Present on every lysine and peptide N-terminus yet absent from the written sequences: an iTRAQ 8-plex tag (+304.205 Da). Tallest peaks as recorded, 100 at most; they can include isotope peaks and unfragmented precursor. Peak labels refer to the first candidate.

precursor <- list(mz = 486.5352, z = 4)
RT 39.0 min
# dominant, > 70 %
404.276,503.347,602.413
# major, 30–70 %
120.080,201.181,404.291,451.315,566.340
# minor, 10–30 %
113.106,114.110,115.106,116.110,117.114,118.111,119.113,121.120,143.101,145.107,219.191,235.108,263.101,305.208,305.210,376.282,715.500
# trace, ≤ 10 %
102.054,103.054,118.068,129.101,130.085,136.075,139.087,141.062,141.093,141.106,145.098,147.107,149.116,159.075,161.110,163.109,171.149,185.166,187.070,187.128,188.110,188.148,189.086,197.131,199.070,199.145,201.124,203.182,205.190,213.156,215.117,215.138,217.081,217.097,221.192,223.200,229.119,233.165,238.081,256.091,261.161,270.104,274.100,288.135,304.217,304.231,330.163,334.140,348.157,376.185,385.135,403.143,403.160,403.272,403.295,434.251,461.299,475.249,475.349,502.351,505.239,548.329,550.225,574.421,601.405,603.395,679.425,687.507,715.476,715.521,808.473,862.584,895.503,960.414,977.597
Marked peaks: {"451.315": "y1", "566.340": "y2", "679.425": "y3", "808.473": "y4", "895.503": "y5", "404.276": "b1", "503.347": "b2", "602.413": "b3", "715.500": "b4", "862.584": "b5", "977.597": "b6", "548.329": "y2-H2O", "475.249": "y6-NH3²⁺", "376.282": "a1", "475.349": "a2", "574.421": "a3", "687.507": "a4", "159.075": "internal-AS", "171.149": "internal-VV-CO", "187.070": "internal-DA", "189.086": "internal-SE-CO", "199.070": "internal-SE-H2O", "199.145": "internal-VV", "201.124": "internal-ID-CO", "217.081": "internal-SE", "229.119": "internal-ID", "233.165": "internal-IF-CO", "235.108": "internal-FD-CO", "256.091": "internal-DAS-H2O", "261.161": "internal-IF", "263.101": "internal-FD", "274.100": "internal-DAS", "330.163": "internal-SEI", "334.140": "internal-FDA", "376.185": "internal-IFD", "403.143": "internal-DASE", "102.054": "imm. E", "305.210": "whole tag", "113.106": "reporter ion", "114.110": "reporter ion", "115.106": "reporter ion", "116.110": "reporter ion", "117.114": "reporter ion", "118.111": "reporter ion", "119.113": "reporter ion", "121.120": "reporter ion"}
Suggested sequence: VVVIFDASEIDK - 99%
Calculated monoisotopic mass: 1942.1237 Da
Precursor mass error: -6.1 ppm
Cleavages seen: 11 of 11
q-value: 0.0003
Taxon: Thermococcus eurythermalis
Measured neutral mass: 1942.112 Da
Order not shown by the fragments: none

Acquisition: Organism of origin: Thermococcus eurythermalis. Sample conditions: strain: A501; material: cells; medium: Thermococcales rich medium; genome: CP008887-CP008888. The proteins were cleaved with trypsin. Source instrument: TripleTOF 5600.